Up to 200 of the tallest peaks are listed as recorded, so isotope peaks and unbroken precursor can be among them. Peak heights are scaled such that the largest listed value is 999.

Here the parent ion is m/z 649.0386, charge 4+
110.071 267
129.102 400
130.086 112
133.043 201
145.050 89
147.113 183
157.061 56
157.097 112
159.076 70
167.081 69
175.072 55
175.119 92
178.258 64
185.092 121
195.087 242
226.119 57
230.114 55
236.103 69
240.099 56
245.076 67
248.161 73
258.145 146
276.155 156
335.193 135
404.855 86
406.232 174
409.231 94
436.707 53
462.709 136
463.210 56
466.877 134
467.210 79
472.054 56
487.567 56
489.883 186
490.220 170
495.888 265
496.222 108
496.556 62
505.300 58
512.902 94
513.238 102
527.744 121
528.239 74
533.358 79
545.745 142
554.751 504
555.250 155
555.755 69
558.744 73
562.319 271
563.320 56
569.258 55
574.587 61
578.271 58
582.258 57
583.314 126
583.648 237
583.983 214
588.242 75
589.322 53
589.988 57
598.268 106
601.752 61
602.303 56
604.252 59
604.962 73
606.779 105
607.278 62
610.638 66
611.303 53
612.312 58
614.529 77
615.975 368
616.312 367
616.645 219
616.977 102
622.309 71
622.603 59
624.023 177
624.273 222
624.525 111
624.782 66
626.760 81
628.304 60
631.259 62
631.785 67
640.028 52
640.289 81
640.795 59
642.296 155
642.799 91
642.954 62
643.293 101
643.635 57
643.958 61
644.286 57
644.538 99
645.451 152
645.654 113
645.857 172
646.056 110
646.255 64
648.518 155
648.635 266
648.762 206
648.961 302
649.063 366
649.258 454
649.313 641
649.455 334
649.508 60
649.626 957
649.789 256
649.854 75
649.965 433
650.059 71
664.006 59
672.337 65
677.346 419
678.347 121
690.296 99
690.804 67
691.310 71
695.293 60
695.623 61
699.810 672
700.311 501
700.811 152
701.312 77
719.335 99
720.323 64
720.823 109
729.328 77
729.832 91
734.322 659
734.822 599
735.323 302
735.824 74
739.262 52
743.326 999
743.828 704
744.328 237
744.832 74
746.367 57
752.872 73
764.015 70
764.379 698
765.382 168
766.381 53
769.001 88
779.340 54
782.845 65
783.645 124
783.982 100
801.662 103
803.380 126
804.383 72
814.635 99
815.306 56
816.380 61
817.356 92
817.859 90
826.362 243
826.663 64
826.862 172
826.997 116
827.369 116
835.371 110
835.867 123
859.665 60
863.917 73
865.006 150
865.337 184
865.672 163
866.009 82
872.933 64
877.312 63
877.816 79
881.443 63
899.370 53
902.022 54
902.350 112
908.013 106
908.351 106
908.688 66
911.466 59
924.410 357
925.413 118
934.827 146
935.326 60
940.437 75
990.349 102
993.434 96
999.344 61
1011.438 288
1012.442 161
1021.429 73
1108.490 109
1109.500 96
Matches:
  HGPSSSHIHNTGADSPSC(cam)SN(deam)GVASTK 99%
Mass error: -0.2 ppm | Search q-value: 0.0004 | Order not shown by the fragments: H1-G2, P3-H7
Annotation: y1 (147.11) | y2 (248.16) | y3 (335.19) | y4 (406.23) | y5 (505.30) | y6 (562.32) | y7 (677.35) | y8 (764.38) | y9 (924.41) | y9^2 (462.71) | y10 (1011.44) | y11 (1108.49) | y11^2 (554.75) | y12^2 (598.27) | b2 (195.09) | b7 (690.30) | b8 (803.38) | b9 (940.44) | b10^2 (527.74) | b11^2 (578.27) | b12^2 (606.78) | b12^3 (404.86) | b13^2 (642.30) | b14^2 (699.81) | b14^3 (466.88) | b15^2 (743.33) | b15^3 (495.89) | b16^3 (528.24) | b17^2 (835.37) | y1-H2O (129.10) | y1-NH3 (130.09) | y8-H2O (746.37) | y10-H2O (993.43) | y11-H2O^2 (545.75) | b11-H2O^2 (569.26) | b15-H2O^2 (734.32) | b16-H2O^2 (782.85) | b17-H2O^2 (826.36) | p-H2O^4 (644.54) | internal SS-H2O (157.06) | internal GV (157.10) | internal TG (159.08) | internal PS-H2O (167.08) | internal SS (175.07) | internal PS (185.09) | internal TGA (230.11) | internal VAS (258.15) | imm(H) (110.07) | imm(C(cam)) (133.04) | y9^2+i (463.21) | b14^3+i (467.21) | b15^3+i (496.22) | b15^3+2i (496.56) | y11^2+i (555.25) | y11^2+2i (555.76) | y6+i (563.32) | b12^2+i (607.28) | b13^2+i (642.80) | y7+i (678.35) | b14^2+i (700.31) | b14^2+2i (700.81) | b14^2+3i (701.31) | b15-H2O^2+i (734.82) | b15-H2O^2+2i (735.32) | b15-H2O^2+3i (735.82) | b15^2+i (743.83) | b15^2+2i (744.33) | b15^2+3i (744.83) | y8+i (765.38) | y8+2i (766.38) | b8+i (804.38) | b17-H2O^2+i (826.86) | b17-H2O^2+2i (827.37) | b17^2+i (835.87) | y9+i (925.41) | y10+i (1012.44) | y11+i (1109.50)

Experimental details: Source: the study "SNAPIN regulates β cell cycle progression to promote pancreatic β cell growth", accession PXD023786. Material from Mus musculus was analysed. The sample: strain: Min6; material: pancreatic beta cell line cells; treatment: anti-Flag pull-down; extract: Flag immunoprecipitation eluate. The protein sample was treated with trypsin for digestion. Fragmentation by HCD; spectra measured on Orbitrap Fusion Lumos.